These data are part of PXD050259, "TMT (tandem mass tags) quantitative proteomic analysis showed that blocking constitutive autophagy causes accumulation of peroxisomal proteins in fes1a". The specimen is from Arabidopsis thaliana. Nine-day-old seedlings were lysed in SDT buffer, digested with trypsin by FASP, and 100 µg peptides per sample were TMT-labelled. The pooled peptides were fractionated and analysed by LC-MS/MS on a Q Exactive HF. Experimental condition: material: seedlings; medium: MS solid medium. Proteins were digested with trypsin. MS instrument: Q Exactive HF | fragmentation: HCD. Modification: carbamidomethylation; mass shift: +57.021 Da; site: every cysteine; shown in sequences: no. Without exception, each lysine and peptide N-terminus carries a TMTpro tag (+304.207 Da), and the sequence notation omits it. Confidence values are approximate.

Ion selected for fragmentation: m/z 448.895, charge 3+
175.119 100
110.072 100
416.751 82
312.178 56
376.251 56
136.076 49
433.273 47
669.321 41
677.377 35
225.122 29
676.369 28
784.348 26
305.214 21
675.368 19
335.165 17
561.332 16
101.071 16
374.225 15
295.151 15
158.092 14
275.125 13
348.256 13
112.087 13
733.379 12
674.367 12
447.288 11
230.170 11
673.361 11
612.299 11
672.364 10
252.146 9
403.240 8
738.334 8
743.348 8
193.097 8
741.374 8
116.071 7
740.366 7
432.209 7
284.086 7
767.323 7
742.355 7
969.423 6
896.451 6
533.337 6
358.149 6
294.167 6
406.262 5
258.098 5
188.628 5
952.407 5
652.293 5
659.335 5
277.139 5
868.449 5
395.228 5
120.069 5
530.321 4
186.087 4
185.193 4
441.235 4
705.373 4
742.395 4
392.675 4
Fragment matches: [(175.12, "y1"), (312.18, "y2"), (225.12, "y3^2"), (612.30, "y4"), (669.32, "y5"), (335.17, "y5^2"), (784.35, "y6"), (392.68, "y6^2"), (969.42, "y8"), (376.25, "b1"), (433.27, "b2"), (561.33, "b3"), (733.38, "b5"), (896.45, "b6"), (158.09, "y1-NH3"), (294.17, "y2-H2O"), (295.15, "y2-NH3"), (432.21, "y3-NH3"), (652.29, "y5-NH3"), (767.32, "y6-NH3"), (952.41, "y8-NH3"), (659.34, "b4-NH3"), (348.26, "a1"), (533.34, "a3"), (868.45, "a6"), (186.09, "GQ internal"), (275.13, "HH internal"), (358.15, "GYH internal"), (101.07, "immonium Q"), (110.07, "immonium H"), (112.09, "immonium R-NH3"), (136.08, "immonium Y"), (305.21, "tag ion")]
Rank 1: AGQN[+0.9840]GYHHR
Reliability: 0.99
Chemical formula: C51[13C]7H86N18[15N]2O17
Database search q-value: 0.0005
Observed mass: 1343.663 Da